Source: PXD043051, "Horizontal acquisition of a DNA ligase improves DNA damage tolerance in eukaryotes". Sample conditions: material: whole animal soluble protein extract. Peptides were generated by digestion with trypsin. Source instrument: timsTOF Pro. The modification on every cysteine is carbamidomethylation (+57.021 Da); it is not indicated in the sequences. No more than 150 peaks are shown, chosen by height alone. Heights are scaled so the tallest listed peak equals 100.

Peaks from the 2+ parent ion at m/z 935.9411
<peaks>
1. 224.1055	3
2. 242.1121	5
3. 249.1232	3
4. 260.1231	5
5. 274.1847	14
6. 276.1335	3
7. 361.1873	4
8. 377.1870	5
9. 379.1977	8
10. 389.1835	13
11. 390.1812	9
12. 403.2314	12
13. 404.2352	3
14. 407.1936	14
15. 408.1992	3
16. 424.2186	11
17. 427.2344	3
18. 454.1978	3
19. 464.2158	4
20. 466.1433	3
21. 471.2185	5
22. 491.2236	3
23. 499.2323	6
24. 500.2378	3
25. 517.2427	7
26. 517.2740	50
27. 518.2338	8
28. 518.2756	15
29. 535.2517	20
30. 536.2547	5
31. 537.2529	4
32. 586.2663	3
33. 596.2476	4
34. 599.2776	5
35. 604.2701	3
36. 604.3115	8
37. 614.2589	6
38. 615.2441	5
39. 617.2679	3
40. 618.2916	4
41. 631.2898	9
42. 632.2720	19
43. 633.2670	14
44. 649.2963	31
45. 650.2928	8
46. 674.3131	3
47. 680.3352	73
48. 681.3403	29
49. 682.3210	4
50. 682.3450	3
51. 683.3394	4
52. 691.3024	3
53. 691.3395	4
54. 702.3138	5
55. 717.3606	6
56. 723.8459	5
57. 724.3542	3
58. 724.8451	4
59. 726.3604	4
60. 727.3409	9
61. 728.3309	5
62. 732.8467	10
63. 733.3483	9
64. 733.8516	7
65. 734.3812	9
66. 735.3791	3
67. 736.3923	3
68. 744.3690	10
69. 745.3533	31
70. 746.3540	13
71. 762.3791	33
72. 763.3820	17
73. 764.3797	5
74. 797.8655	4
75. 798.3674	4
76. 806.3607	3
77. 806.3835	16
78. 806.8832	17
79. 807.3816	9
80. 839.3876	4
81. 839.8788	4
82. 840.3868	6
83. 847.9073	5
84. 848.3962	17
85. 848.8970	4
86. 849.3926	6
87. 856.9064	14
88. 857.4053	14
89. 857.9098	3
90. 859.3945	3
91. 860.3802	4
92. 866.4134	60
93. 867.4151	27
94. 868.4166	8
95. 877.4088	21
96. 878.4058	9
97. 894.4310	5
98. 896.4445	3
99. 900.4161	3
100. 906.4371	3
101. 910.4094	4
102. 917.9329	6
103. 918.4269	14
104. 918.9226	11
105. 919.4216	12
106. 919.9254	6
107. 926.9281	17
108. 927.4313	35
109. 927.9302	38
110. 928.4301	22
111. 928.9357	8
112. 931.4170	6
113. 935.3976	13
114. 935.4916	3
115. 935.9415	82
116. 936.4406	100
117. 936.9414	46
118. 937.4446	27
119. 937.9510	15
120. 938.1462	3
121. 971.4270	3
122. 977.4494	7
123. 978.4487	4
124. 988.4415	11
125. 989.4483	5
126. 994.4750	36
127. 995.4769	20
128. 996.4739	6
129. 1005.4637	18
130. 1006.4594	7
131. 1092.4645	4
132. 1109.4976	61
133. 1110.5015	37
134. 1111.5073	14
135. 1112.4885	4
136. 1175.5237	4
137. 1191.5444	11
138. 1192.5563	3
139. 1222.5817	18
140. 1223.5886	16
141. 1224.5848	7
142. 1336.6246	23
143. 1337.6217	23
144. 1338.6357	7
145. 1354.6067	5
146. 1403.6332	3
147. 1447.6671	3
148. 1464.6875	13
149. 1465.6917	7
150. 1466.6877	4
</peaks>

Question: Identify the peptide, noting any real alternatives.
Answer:
1. ASTFQNLDQWYNEVR | almost certain, 99%

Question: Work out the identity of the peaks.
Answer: {"936.4406": "parent++ M+1", "935.9415": "parent++", "680.3352": "y5", "1109.4976": "y8", "866.4134": "y6", "517.2740": "y4", "936.9414": "parent++ M+2", "927.9302": "parent-NH3++ M+1", "1110.5015": "y8 M+1", "994.4750": "y7", "927.4313": "parent-NH3++", "762.3791": "b7", "649.2963": "b6", "745.3533": "b7-NH3", "681.3403": "y5 M+1", "937.4446": "parent++ M+3", "867.4151": "y6 M+1", "1336.6246": "y10", "1337.6217": "y10 M+1", "928.4301": "parent-NH3++ M+2", "877.4088": "b8", "995.4769": "y7 M+1", "535.2517": "b5", "632.2720": "b6-NH3", "1005.4637": "b9", "1222.5817": "y9", "806.8832": "y12++ M+1", "763.3820": "b7 M+1", "926.9281": "parent-H2O++", "848.3962": "y6-H2O", "1223.5886": "y9 M+1", "806.3835": "y12++", "518.2756": "y4 M+1", "1111.5073": "y8 M+2", "856.9064": "y13++", "407.1936": "b4", "274.1847": "y2", "857.4053": "y13++ M+1", "746.3540": "b7-NH3 M+1", "389.1835": "b4-H2O", "1464.6875": "y11", "403.2314": "y3", "1191.5444": "b10", "988.4415": "b9-NH3", "744.3690": "b7-H2O", "732.8467": "y11++", "733.3483": "y11++ M+1", "734.3812": "a7", "878.4058": "b8 M+1", "631.2898": "b6-H2O", "807.3816": "y12++ M+2", "868.4166": "y6 M+2", "928.9357": "parent-NH3++ M+3", "379.1977": "a4", "1338.6357": "y10 M+2", "1465.6917": "y11 M+1", "1006.4594": "b9 M+1", "517.2427": "b5-H2O", "1224.5848": "y9 M+2", "977.4494": "y7-NH3", "733.8516": "y11++ M+2", "849.3926": "y6-H2O M+1", "996.4739": "y7 M+2", "536.2547": "b5 M+1", "260.1231": "b3", "242.1121": "b3-H2O", "764.3797": "b7 M+2", "989.4483": "b9-NH3 M+1", "723.8459": "y11-H2O++", "471.2185": "int. QNLD", "847.9073": "y13-H2O++", "1354.6067": "b11", "798.3674": "y12-NH3++ M+1", "860.3802": "b8-NH3", "797.8655": "y12-NH3++", "1092.4645": "y8-NH3", "1466.6877": "y11 M+2", "537.2529": "b5 M+2", "464.2158": "int. STFQ", "978.4487": "y7-NH3 M+1", "408.1992": "b4 M+1", "724.3542": "y11-H2O++ M+1", "900.4161": "y14++", "1192.5563": "b10 M+1", "682.3450": "y5 M+2", "735.3791": "a7 M+1", "276.1335": "int. FQ", "857.9098": "y13++ M+2", "1447.6671": "y11-NH3", "491.2236": "int. TFQN", "404.2352": "y3 M+1", "249.1232": "int. TF", "859.3945": "b8-H2O"}

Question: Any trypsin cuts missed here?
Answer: No missed cleavages.